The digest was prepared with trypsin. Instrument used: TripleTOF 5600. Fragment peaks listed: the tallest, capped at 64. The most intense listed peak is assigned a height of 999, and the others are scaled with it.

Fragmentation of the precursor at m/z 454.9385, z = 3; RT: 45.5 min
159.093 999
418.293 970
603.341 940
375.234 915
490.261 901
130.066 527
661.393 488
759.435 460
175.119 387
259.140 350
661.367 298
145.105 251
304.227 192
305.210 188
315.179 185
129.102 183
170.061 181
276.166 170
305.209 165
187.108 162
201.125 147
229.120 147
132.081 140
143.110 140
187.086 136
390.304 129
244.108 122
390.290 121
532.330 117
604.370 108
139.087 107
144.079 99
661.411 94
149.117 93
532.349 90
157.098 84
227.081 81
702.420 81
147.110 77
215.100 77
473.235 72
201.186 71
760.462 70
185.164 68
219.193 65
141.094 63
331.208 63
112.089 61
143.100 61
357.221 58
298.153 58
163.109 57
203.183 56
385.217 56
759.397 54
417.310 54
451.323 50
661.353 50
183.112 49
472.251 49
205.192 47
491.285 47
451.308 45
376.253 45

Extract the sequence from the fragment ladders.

The precursor's neutral mass is 1361.794 Da, given m/z 454.9385 and charge 3+.

y ladder (C-terminus first), start = water + proton (19.018):
y1 175.119: +156.101 = R
y2 276.166: +101.047 = T
y3 375.234: +99.068 = V
y4 490.261: +115.027 = D
y5 603.341: +113.080 = L/I
y6 702.420: +99.079 = V
y7 759.435: +57.015 = G
Last y ion to MH+: 603.37 = a mass that would fit L/I + W, after taking off the terminal +304.21

From a start of one proton (1.007), the b ions read from the N-terminal end:
b1 418.293: +417.286 = L/I with the terminal +304.21
b2 604.370: +186.077 = W
b3 661.393: +57.023 = G
b4 760.462: +99.069 = V

Result: (+304.21)-LWGVIDVTR, 1361.797 Da (calculated). These steps cannot tell L from I.

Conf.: confident
Explained peaks:
GV-CO internal: 129.102
GV internal: 157.098
imm W: 159.093
y1: 175.119
DV-CO internal: 187.108
DV internal: 215.100
ID internal: 229.120
WG internal: 244.108
y2-NH3: 259.140
y2: 276.166
tag ion: 305.210
y3-H2O: 357.221
y3: 375.234
a1: 390.304
b1: 418.293
y4-H2O: 472.251
y4-NH3: 473.235
y4: 490.261
y5: 603.341
b2: 604.370
b3: 661.393
y6: 702.420
y7: 759.435
b4: 760.462